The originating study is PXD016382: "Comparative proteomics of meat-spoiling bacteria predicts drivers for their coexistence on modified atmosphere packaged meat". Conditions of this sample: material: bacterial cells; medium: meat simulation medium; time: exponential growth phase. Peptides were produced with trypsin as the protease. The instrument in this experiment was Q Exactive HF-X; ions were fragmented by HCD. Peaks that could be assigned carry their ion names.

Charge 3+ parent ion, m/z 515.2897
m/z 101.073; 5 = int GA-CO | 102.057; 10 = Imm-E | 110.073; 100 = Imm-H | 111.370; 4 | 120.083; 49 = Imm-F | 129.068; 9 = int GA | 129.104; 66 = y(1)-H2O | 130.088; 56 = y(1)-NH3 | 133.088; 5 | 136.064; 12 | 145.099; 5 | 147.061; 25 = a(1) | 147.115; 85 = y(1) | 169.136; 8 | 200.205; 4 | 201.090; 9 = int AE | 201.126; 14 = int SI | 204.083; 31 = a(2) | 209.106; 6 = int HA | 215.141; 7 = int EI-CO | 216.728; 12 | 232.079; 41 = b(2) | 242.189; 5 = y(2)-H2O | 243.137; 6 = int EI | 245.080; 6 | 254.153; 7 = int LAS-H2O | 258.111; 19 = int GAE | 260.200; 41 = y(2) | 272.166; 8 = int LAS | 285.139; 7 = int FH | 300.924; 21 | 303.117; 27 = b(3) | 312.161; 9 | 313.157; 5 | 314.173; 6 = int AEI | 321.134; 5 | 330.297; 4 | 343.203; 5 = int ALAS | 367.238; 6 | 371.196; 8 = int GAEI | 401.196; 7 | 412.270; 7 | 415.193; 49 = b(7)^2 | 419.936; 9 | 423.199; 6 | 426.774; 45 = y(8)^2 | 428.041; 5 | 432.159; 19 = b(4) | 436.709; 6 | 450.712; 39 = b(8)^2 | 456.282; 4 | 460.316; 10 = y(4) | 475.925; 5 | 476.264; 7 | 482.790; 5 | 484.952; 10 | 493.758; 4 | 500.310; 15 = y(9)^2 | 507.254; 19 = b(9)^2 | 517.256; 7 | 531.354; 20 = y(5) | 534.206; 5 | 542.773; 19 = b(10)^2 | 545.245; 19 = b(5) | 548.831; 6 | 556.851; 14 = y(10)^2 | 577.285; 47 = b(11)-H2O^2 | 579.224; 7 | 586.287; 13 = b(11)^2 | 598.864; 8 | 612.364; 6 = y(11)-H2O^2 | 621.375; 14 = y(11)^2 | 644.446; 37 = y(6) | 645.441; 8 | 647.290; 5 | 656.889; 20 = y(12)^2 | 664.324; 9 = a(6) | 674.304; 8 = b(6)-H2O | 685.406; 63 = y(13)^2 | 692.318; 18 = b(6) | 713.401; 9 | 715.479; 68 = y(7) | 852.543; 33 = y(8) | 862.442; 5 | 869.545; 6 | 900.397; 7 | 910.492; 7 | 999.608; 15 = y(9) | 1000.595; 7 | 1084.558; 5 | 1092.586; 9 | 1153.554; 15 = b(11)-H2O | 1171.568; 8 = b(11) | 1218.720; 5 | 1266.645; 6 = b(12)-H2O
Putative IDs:
* [+43.0058]-MGAEIFHALASILK (low)
Observed mass: 1542.847 Da